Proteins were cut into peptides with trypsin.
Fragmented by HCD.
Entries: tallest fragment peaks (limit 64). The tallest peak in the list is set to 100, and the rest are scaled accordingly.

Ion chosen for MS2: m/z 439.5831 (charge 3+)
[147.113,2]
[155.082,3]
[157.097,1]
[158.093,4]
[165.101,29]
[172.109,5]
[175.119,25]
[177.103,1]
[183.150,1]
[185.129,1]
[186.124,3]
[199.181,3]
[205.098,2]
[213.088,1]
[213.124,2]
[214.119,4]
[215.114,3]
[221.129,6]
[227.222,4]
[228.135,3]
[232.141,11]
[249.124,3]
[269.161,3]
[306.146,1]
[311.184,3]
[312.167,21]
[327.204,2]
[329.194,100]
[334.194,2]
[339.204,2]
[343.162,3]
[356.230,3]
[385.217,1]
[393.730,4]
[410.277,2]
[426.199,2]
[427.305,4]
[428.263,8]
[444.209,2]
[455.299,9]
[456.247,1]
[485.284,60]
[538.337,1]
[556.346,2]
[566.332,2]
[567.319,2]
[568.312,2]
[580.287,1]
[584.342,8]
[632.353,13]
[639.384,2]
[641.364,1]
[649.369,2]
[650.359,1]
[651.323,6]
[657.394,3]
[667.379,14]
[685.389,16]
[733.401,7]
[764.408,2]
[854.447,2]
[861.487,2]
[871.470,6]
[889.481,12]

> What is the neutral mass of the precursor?
1315.727 Da, the result of (m/z minus 1.00728) times 3.

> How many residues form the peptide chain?
The peptide is 12 residues long.

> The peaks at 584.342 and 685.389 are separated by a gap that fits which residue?
The two peaks differ by 101.047; this matches threonine (T), residue mass 101.048.

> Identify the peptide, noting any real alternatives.
- KLNVETFGVPGR 99%

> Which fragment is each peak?
internal-PG (155.082) | internal-GV (157.097) | y1-NH3 (158.093) | y3++ (165.101) | y1 (175.119) | internal-FG-CO (177.103) | internal-NV-CO (186.124) | internal-FG (205.098) | internal-NV (214.119) | y2-NH3 (215.114) | internal-TF-CO (221.129) | internal-LN (228.135) | y2 (232.141) | internal-TF (249.124) | internal-TFG (306.146) | y3-H2O (311.184) | y3-NH3 (312.167) | internal-LNV (327.204) | y3 (329.194) | b6-H2O++ (334.194) | b3-NH3 (339.204) | internal-NVE (343.162) | b3 (356.230) | a4 (427.305) | y4 (428.263) | internal-NVET (444.209) | b4 (455.299) | internal-LNVE (456.247) | y5 (485.284) | a5 (556.346) | b5-H2O (566.332) | b5-NH3 (567.319) | b5 (584.342) | y6 (632.353) | a6 (657.394) | b6-H2O (667.379) | b6 (685.389) | y7 (733.401) | a8 (861.487) | b8-H2O (871.470) | b8 (889.481)